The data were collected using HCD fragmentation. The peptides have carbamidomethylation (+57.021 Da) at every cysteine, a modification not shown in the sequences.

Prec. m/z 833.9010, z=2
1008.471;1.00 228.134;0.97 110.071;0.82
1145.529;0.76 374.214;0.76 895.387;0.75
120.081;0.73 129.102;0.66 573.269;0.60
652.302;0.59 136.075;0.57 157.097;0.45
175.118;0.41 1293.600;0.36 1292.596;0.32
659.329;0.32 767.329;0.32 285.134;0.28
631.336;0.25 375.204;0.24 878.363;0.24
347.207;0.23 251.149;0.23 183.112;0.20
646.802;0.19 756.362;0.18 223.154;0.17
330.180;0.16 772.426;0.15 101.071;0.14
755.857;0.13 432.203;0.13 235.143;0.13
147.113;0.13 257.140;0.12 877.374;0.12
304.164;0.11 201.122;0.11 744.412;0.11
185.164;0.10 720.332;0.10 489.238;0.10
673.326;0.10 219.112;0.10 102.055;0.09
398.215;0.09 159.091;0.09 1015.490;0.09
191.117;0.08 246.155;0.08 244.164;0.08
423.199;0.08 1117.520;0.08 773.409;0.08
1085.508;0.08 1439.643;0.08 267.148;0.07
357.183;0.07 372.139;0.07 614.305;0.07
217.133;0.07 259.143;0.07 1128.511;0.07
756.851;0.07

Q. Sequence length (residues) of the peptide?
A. It has 14 residues.

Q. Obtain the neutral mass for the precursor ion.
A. Applying (m/z − 1.00728) × 2 yields 1665.787 Da.

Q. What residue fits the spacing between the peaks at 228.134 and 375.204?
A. The distance between the peaks is 147.070, which fits the residue mass of phenylalanine (F), 147.068.

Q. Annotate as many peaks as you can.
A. 175.118 -> y1, 246.155 -> y2, 374.214 -> y3, 489.238 -> y4, 652.302 -> y5, 767.329 -> y6, 895.387 -> y7, 1008.471 -> y8, 1145.529 -> y9, 573.269 -> y9++, 1292.596 -> y10, 646.802 -> y10++, 720.332 -> y11++, 755.857 -> y12++, 157.097 -> b2, 228.134 -> b3, 375.204 -> b4, 659.329 -> b6, 1015.490 -> b9, 357.183 -> y3-NH3, 877.374 -> y7-H2O, 878.363 -> y7-NH3, 1128.511 -> y9-NH3, 129.102 -> a2, 347.207 -> a4, 631.336 -> a6, 191.117 -> int. AF-CO, 219.112 -> int. AF, 223.154 -> int. HL-CO, 251.149 -> int. HL, 257.140 -> int. FH-CO, 285.134 -> int. FH, 398.215 -> int. FHL, 432.203 -> int. FFH, 101.071 -> imm Q, 110.071 -> imm H, 120.081 -> imm F, 136.075 -> imm Y, 756.362 -> y12++ 13C, 1293.600 -> y10 13C

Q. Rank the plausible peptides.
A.
1. GVAFFHLQDYDQAR [99%]

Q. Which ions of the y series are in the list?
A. y1, y2, y3, y4, y5, y6, y7, y8, y9, y10, y11 and y12.